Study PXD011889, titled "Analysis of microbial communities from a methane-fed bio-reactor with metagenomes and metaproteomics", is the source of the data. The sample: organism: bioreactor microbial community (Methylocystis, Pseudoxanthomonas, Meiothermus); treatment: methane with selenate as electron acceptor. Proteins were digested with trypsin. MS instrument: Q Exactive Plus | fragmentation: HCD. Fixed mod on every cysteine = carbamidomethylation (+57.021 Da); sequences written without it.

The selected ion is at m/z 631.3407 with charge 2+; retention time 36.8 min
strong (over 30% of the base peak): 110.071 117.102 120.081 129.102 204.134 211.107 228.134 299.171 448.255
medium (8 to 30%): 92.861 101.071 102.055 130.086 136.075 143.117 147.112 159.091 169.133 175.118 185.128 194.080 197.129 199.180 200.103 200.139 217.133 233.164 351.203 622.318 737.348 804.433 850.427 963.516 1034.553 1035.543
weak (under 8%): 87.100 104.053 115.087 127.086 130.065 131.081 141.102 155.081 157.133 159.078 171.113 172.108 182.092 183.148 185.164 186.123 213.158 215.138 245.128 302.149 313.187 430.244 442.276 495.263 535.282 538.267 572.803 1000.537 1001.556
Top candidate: VQALLDSSPFGK (confidence 99%)
Precursor error: -3.6 ppm
Explained intensity: 62%
Cleavages seen: 10 of 11
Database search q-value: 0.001
Observed mass: 1260.667 Da
Residues the ladder does not order: V1-Q2
Marked peaks:
  101.071 imm(Q)
  120.081 imm(F)
  129.102 y1-H2O
  130.086 y1-NH3
  147.112 y1
  157.133 internal AL-CO
  172.108 internal QA-CO
  185.128 internal AL
  186.123 y2-H2O
  200.103 internal QA
  200.139 a2
  204.134 y2
  211.107 b2-NH3
  217.133 internal PF-CO
  228.134 b2
  245.128 internal PF
  299.171 b3
  302.149 internal PFG
  313.187 internal QAL
  351.203 y3
  430.244 y4-H2O
  448.255 y4
  535.282 y5
  572.803 y11-H2O(2+)
  622.318 y6
  737.348 y7
  850.427 y8
  963.516 y9
  1034.553 y10